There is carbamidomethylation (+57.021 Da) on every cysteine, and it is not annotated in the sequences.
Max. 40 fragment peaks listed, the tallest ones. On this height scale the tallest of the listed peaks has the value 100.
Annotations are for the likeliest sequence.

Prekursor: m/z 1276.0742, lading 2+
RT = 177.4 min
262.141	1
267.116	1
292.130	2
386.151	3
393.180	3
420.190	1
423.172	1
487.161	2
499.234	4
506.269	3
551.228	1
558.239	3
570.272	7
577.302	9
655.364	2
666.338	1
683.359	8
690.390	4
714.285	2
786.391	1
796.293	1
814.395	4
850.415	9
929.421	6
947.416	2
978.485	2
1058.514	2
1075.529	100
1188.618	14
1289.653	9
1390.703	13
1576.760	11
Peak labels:
1075.529  y9
1188.618  y10
1390.703  y12
1576.760  y14
577.302  y5
1289.653  y11
850.415  y7
683.359  int. PQCIAL
570.272  int. PQCIA
499.234  int. LPQC
690.390  y6
506.269  y4
386.151  int. PQC
393.180  y3
1058.514  y9-NH3
714.285  b6
292.130  int. YQ
978.485  y8
423.172  b4
267.116  a2
420.190  int. AGYQ
262.141  y2
Best candidate: YMAGYQCTDATTLPQCIALMDK [very high]
Elemental formula: C108H171N27O36S4
Precursor error: +3.0 ppm
Matched intensity: 90%
Backbone bonds with an ion: 14 of 21
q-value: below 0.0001
Observed mass: 2550.134 Da
Residues whose order the peaks leave open: Y1-G4, Y5-Q6, C7-T8, D9-A10, D21-K22

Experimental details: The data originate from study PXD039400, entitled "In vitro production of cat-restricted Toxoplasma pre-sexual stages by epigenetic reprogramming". The study covers Homo sapiens and Toxoplasma gondii RH. The sample: strain: RH AP2XII-1 mAID / AP2XI-2 mAID; material: infected human foreskin fibroblast cells; genotype: AP2XII-1 and AP2XI-2 conditional double knockdown (auxin-inducible degron); treatment: indole-3-acetic acid (AP2 depletion); time: 48 h; medium: DMEM with 10% fetal bovine serum. The protein sample was treated with trypsin for digestion. Run on Q Exactive HF.